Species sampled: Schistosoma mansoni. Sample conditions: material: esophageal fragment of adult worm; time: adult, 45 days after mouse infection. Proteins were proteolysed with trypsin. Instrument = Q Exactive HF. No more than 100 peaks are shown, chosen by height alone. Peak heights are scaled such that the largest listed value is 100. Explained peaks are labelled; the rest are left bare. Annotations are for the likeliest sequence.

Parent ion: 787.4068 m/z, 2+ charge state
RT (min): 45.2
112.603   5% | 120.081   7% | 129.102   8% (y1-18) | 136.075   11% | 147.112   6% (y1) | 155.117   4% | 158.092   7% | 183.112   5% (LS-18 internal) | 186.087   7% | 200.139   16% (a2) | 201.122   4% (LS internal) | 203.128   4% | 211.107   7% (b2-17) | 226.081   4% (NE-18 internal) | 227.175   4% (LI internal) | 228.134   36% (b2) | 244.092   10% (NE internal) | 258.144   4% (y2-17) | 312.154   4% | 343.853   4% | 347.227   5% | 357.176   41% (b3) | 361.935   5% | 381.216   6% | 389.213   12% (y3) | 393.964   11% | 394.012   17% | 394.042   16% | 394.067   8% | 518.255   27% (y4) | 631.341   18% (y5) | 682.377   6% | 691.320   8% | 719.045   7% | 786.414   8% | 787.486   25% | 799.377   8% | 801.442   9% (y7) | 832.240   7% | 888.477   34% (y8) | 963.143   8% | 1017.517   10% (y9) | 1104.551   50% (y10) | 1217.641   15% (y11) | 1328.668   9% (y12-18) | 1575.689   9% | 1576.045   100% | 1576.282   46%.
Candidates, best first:
1. INELSESGLIENQK, probability 99%
Formula: C66H112N18O26
Calculated monoisotopic mass: 1572.7995 Da
Error: -0.3 ppm
Explained intensity: 48%
Cleavages seen: 10 of 13
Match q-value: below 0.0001
Measured neutral mass: 1572.799 Da
Order taken from the database: I1-N2, G8-L9, N12-Q13